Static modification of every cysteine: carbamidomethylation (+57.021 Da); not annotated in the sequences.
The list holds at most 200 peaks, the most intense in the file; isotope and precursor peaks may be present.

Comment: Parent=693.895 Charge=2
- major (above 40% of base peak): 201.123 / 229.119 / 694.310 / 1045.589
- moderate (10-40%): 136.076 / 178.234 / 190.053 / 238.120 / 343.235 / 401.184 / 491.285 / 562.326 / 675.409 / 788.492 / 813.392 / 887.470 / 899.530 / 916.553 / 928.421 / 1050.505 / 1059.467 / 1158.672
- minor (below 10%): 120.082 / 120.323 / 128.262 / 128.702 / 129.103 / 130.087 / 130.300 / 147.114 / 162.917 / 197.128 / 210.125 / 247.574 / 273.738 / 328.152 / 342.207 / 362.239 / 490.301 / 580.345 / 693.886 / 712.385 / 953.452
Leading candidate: DLIEQLIAESKK, 0.99
Mods: none
Molecular formula: C61H107N15O21
Bonds covered: 9 of 11
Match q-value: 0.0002
Precursor neutral mass: 1385.775 Da
Peak labels: 1045.589 = y(9), 229.119 = b(2), 201.123 = a(2), 916.553 = y(8), 675.409 = y(6), 562.326 = y(5), 1158.672 = y(10), 788.492 = y(7), 899.530 = y(8)-NH3, 491.285 = y(4), 147.114 = y(1), 712.385 = b(6), 362.239 = y(3), 129.103 = y(1)-H2O, 342.207 = b(3), 130.087 = y(1)-NH3

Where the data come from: Species in the dataset: Spodoptera frugiperda and Trichoplusia ni. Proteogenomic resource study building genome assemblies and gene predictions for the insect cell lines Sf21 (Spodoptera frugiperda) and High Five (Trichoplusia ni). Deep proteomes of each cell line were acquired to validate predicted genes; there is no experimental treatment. Digestion: trypsin. Charge deconvolution was applied to those fragments whose charge was readable.